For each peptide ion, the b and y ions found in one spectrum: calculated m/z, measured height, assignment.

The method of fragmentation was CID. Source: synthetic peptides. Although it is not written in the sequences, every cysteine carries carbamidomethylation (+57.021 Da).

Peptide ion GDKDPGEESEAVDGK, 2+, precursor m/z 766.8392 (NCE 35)
301.151[4] (b3)
319.161[6] (y3)
416.178[44] (b4)
417.696[6] (y8++)
418.230[2] (y4)
489.267[6] (y5)
559.254[3] (y11++)
616.768[2] (y12++)
618.309[2] (y6)
680.815[17] (y13++)
699.294[4] (b7)
705.341[8] (y7)
828.337[4] (b8)
834.384[9] (y8)
915.369[2] (b9)
963.427[1] (y9)
1020.448[4] (y10)
1044.412[5] (b10)
1115.449[3] (b11)
1117.501[100] (y11)
1214.517[12] (b12)
1232.528[11] (y12)
1329.544[17] (b13)
1386.566[1] (b14)

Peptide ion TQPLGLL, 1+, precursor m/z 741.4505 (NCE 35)
440.250[2] (b4)
497.272[3] (b5)
512.344[100] (y5)
610.356[41] (b6)

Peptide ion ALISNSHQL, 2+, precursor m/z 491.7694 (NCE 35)
185.128[35] (b2)
242.629[3] (y4++)
260.160[3] (y2)
298.213[24] (b3)
299.651[3] (y5++)
385.245[11] (b4)
397.219[6] (y3)
399.709[87] (y7++)
426.222[10] (b8++)
456.251[6] (y8++)
484.251[9] (y4)
499.287[4] (b5)
586.320[3] (b6)
598.294[23] (y5)
685.326[100] (y6)
723.378[3] (b7)
798.410[84] (y7)
851.437[3] (b8)

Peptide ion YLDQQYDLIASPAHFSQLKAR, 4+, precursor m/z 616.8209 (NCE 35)
244.171[1] (y4++)
277.155[6] (b2)
385.552[5] (y10+++)
392.182[4] (b3)
414.563[5] (y11+++)
438.242[5] (y12+++)
475.937[8] (y13+++)
487.335[1] (y4)
493.780[5] (y8++)
513.632[4] (y14+++)
520.240[6] (b4)
529.299[1] (y9++)
551.974[3] (y15+++)
577.825[34] (y10++)
606.328[6] (y16+++)
621.341[5] (y11++)
648.299[13] (b5)
649.015[8] (y17+++)
656.860[100] (y12++)
691.701[6] (y18+++)
702.426[3] (y6)
713.402[33] (y13++)
730.043[93] (y19+++)
767.738[2] (y20+++)
769.944[10] (y14++)
811.362[3] (b6)
827.457[12] (y15++)
849.494[3] (y7)
908.989[10] (y16++)
926.389[12] (b7)
973.018[10] (y17++)
1039.473[21] (b8)
1152.557[2] (b9)

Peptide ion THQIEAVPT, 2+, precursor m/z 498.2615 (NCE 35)
217.118[60] (y2)
316.187[4] (y3)
438.732[5] (b8++)
480.257[3] (b4)
680.336[4] (b6)
779.405[100] (b7)

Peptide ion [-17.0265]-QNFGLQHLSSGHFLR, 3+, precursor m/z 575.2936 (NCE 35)
175.119[3] (y1)
226.082[3] (b2)
286.669[10] (y4++)
288.203[5] (y2)
315.180[4] (y5++)
358.696[9] (y6++)
373.151[20] (b3)
402.212[12] (y7++)
404.690[2] (b7++)
430.172[49] (b4)
435.271[24] (y3)
458.754[11] (y8++)
461.233[2] (b8++)
504.749[4] (b9++)
527.283[73] (y9++)
543.256[9] (b5)
548.265[1] (b10++)
591.312[18] (y10++)
629.352[15] (y5)
645.305[6] (b12++)
647.854[30] (y11++)
676.365[100] (y12++)
716.384[19] (y6)
718.839[3] (b13++)
749.899[19] (y13++)
775.381[5] (b14++)
803.416[29] (y7)
808.374[8] (b7)
916.500[12] (y8)
921.458[6] (b8)
1008.490[3] (b9)
1053.559[3] (y9)
1152.543[3] (b11)

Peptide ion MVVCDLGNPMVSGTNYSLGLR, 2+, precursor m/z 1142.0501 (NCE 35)
345.224[4] (y3)
458.309[2] (y4)
490.215[5] (b4)
534.278[18] (y10++)
545.341[7] (y5)
605.242[2] (b5)
697.858[4] (y13++)
708.404[9] (y6)
718.326[5] (b6)
775.348[15] (b7)
783.391[16] (y15++)
822.447[11] (y7)
889.391[25] (b8)
897.446[5] (y17++)
923.495[7] (y8)
977.461[9] (y18++)
980.516[91] (y9)
986.443[16] (b9)
1026.996[67] (y19++)
1067.548[91] (y10)
1076.530[4] (y20++)
1117.484[42] (b10)
1166.616[47] (y11)
1216.552[29] (b11)
1297.657[5] (y12)
1303.584[35] (b12)
1360.606[2] (b13)
1394.710[100] (y13)
1461.653[5] (b14)
1508.753[13] (y14)
1565.774[22] (y15)
1575.696[13] (b15)
1678.858[5] (y16)
1738.760[5] (b16)
1793.885[5] (y17)
1825.792[4] (b17)
1938.876[7] (b18)

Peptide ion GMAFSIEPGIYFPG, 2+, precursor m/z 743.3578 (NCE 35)
260.106[3] (b3)
320.160[10] (y3)
407.175[8] (b4)
483.224[9] (y4)
494.207[3] (b5)
596.308[3] (y5)
607.291[83] (b6)
653.329[10] (y6)
736.333[3] (b7)
750.382[46] (y7)
833.386[5] (b8)
879.425[100] (y8)
890.408[2] (b9)
992.509[6] (y9)
1003.492[24] (b10)
1079.541[31] (y10)
1166.555[21] (b11)
1226.609[3] (y11)
1313.623[57] (b12)

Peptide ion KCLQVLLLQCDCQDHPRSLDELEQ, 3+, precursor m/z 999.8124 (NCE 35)
402.217[7] (b3)
518.246[2] (y4)
530.276[2] (b4)
612.304[19] (y10++)
629.344[9] (b5)
633.273[1] (y5)
742.428[16] (b6)
813.862[16] (y13++)
833.389[2] (y7)
855.512[19] (b7)
871.376[28] (y14++)
887.918[2] (b14++)
951.391[100] (y15++)
956.447[48] (b15++)
968.596[22] (b8)
989.490[7] (y8)
1015.421[5] (y16++)
1071.963[38] (y17++)
1083.024[4] (b17++)
1086.543[60] (y9)
1096.655[14] (b9)
1126.540[2] (b18++)
1128.505[33] (y18++)
1183.082[4] (b19++)
1185.047[48] (y19++)
1223.601[14] (y10)
1234.581[30] (y20++)
1240.596[40] (b20++)
1256.685[2] (b10)
1298.610[25] (y21++)
1305.117[20] (b21++)
1338.628[6] (y11)
1355.152[17] (y22++)
1361.659[26] (b22++)
1371.712[14] (b11)
1435.167[74] (y23++)
1626.718[4] (y13)
1741.745[1] (y14)
1774.828[6] (b14)
1901.775[1] (y15)

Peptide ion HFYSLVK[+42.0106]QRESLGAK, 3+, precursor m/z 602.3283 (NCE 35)
268.119[1] (b4++)
275.171[2] (y3)
285.135[24] (b2)
448.198[3] (b3)
475.287[4] (y5)
529.801[2] (y9++)
535.230[2] (b4)
579.336[6] (y10++)
635.878[4] (y11++)
648.314[2] (b5)
665.849[4] (b10++)
679.394[22] (y12++)
709.365[2] (b11++)
747.382[2] (b6)
760.431[100] (y7)
765.907[2] (b12++)
794.418[8] (b13++)
829.936[19] (b14++)
834.459[96] (y14++)
888.490[1] (y8)
917.488[1] (b7)
1058.595[2] (y9)

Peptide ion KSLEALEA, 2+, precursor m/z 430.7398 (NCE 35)
219.098[20] (y2)
321.695[11] (b6++)
329.218[6] (b3)
332.182[8] (y3)
386.216[75] (b7++)
403.219[13] (y4)
458.261[18] (b4)
529.298[20] (b5)
532.261[3] (y5)
642.382[77] (b6)
771.425[100] (b7)